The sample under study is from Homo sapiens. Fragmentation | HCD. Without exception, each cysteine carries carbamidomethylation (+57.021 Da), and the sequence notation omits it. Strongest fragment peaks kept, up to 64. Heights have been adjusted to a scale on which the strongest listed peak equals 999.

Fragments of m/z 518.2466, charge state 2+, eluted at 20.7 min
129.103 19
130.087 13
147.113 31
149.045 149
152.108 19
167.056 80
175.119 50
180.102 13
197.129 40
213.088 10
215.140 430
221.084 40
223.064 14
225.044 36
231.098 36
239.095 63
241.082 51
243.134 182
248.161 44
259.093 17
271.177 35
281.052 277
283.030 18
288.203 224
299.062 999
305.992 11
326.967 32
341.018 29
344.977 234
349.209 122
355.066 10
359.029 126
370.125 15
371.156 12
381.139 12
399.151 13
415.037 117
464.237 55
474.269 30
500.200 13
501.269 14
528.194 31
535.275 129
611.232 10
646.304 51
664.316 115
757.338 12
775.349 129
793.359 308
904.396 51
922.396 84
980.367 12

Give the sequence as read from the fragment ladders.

With a charge of 2+, the precursor at m/z 518.2466 amounts to 1034.479 Da as a neutral molecule.

Beginning at water plus a proton (19.018), read the y ions from the C-terminus:
y1 147.113: +128.095 = K
y2 248.161: +101.048 = T
y3 349.209: +101.048 = T
y4 464.237: +115.028 = D
y5 535.275: +71.038 = A
y6 664.316: +129.041 = E
y7 793.359: +129.043 = E
y8 922.396: +129.037 = E
Step from the final y ion to the whole peptide (MH+): 113.09 = L/I

Answer: the peptide is LEEEADTTK, with calculated mass 1034.477 Da. These steps cannot tell L from I.

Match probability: 0.99
Assignments: y1+ 147.113 | y2+ 248.161 | y3+ 349.209 | y4+ 464.237 | y5+ 535.275 | y6+ 664.316 | y7+ 793.359 | y8+ 922.396 | b2+ 243.134 | y1-H2O+ 129.103 | y1-NH3+ 130.087 | y6-H2O+ 646.304 | y7-H2O+ 775.349 | y8-H2O+ 904.396 | a2+ 215.140